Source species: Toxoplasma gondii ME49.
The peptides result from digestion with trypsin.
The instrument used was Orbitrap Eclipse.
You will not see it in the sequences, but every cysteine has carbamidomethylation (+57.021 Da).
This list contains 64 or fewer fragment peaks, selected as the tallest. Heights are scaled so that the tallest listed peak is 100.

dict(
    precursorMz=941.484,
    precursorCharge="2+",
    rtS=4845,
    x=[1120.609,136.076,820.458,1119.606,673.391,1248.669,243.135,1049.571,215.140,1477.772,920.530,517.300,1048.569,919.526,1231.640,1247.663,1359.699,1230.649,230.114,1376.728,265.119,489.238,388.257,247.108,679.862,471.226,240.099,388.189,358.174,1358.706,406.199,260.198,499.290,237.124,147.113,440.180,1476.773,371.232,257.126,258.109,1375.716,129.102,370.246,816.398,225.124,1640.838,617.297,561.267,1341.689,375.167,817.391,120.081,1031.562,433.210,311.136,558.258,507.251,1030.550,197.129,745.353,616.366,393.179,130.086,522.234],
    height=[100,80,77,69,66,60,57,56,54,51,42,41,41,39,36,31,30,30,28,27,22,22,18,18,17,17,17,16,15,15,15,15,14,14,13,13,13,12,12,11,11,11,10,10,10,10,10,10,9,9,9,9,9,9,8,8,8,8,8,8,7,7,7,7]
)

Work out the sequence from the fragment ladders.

Precursor (2+) at m/z 941.484: neutral mass 1880.953 Da.

We read the y series from the C-terminus, starting from water plus a proton (19.018):
y1 147.113: +128.095 = K
y2 260.198: +113.085 = L/I
y3 388.257: +128.059 = Q
y4 517.300: +129.043 = E
y5 616.366: +99.066 = V
y6 673.391: +57.025 = G
y7 820.458: +147.067 = F
y8 919.526: +99.068 = V
y9 1048.569: +129.043 = E
y10 1119.606: +71.037 = A
y11 1247.663: +128.057 = Q
y12 1375.716: +128.053 = Q
y13 1476.773: +101.057 = T
Difference between MH+ and the last y ion: 405.19 = an unassigned stretch

b ladder as read from the N-terminus, with a proton (1.007) as the base:
b2 243.135: +242.128 = a gap consistent with E + L/I, or K + N
b3 406.199: +163.064 = Y
b4 507.251: +101.052 = T

These steps get as far as <gap 242.128>YTQQAEVFGVEQLK, leaving the gaps open. Mass does not tell L from I, so L stands for either.

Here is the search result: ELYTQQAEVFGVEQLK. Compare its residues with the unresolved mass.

242.128 = EL (calculated 242.127)
Total: 1880.952 Da calculated, 1880.953 Da from the precursor.

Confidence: high
Peak annotations: 136.076 immonium Y | 820.458 y7 | 1119.606 y10 | 673.391 y6 | 243.135 b2 | 215.140 a2 | 920.530 y8 13C | 517.300 y4 | 1048.569 y9 | 919.526 y8 | 1247.663 y11 | 1230.649 y11-NH3 | 230.114 TQ internal | 265.119 YT internal | 489.238 b4-H2O | 388.257 y3 | 247.108 YT-H2O internal | 240.099 EQ-H2O internal | 388.189 b3-H2O | 358.174 TQQ internal | 1358.706 y12-NH3 | 406.199 b3 | 260.198 y2 | 499.290 y4-H2O | 237.124 YT-CO internal | 147.113 y1 | 1476.773 y13 | 371.232 y3-NH3 | 257.126 QQ internal | 258.109 EQ internal | 1375.716 y12 | 129.102 y1-H2O | 370.246 y3-H2O | 816.398 b7-H2O | 225.124 b2-H2O | 617.297 b5-H2O | 375.167 YTQ-H2O internal | 120.081 immonium F | 1031.562 y9-H2O 13C | 433.210 EVFG internal | 507.251 b4 | 1030.550 y9-H2O | 745.353 b6-H2O | 616.366 y5 | 393.179 YTQ internal | 130.086 y1-NH3